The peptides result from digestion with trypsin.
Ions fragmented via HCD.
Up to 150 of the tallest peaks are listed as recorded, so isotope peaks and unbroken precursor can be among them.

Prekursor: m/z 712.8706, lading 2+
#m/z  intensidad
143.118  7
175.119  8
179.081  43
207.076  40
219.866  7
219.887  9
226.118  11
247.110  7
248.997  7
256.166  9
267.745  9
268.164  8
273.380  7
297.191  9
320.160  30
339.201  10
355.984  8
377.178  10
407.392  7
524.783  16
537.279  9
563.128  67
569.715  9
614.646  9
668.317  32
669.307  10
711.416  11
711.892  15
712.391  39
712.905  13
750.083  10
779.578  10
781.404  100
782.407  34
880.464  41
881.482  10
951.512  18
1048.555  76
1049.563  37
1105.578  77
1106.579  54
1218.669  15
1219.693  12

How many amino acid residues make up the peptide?
12 residues long.

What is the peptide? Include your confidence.
[+43.0058]-YLGPAVLMQAYR
Reliability: 99%

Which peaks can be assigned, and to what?
175.119,y1+
537.279,y4+
668.317,y5+
781.404,y6+
880.464,y7+
951.512,y8+
1048.555,y9+
524.783,y9++
1105.578,y10+
1218.669,y11+
207.076,b1+
320.160,b2+
377.178,b3+
179.081,a1+
226.118,internal-GPA
268.164,internal-LGP
339.201,internal-LGPA
782.407,y6+ isotope
1049.563,y9+ isotope
1106.579,y10+ isotope

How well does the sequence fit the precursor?
m/z (calc) = 712.8714; error = -1.1 ppm.

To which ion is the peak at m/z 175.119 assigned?
What appears at m/z 175.119 is y1+, namely the last residue (R), charge 1+.